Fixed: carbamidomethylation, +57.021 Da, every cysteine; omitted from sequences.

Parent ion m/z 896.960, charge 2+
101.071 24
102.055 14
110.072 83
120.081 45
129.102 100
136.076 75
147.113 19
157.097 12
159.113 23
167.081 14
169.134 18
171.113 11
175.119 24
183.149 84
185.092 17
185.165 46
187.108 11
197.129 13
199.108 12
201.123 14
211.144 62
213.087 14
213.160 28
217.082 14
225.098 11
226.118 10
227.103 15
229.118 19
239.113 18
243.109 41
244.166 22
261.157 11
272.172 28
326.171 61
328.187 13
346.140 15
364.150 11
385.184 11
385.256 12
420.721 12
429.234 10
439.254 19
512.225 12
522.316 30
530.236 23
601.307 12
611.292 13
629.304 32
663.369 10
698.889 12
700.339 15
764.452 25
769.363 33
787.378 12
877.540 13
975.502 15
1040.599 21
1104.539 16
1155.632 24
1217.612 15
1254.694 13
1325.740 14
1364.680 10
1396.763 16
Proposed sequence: LVDTFLEDVKNLYHS
Match confidence: strong
Other candidates: none in contention
Mods: none; Calculated monoisotopic mass: 1791.9043 Da; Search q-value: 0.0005; Taxon: Bos taurus; Termini: one end was not made by the enzyme; Stretches of unproven order: L1-V2, D8-Y13, H14-S15
Peak labels:
y(2): 243.11
y(8): 975.50
y(9): 1104.54
y(10): 1217.61
y(11): 1364.68
b(2): 213.16
b(3): 328.19
b(4): 429.23
y(2)-18: 225.10
a(2): 185.17
int(DTF-18): 346.14
int(DTF): 364.15
E immonium: 102.06
H immonium: 110.07
F immonium: 120.08
Y immonium: 136.08

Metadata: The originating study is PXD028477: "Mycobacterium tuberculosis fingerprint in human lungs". The study covers Homo sapiens and Mycobacterium tuberculosis H37Rv. Sample details: material: exhaled breath condensate; extract: total protein, trypsin digest. Digested with trypsin. MS instrument: Q Exactive HF-X.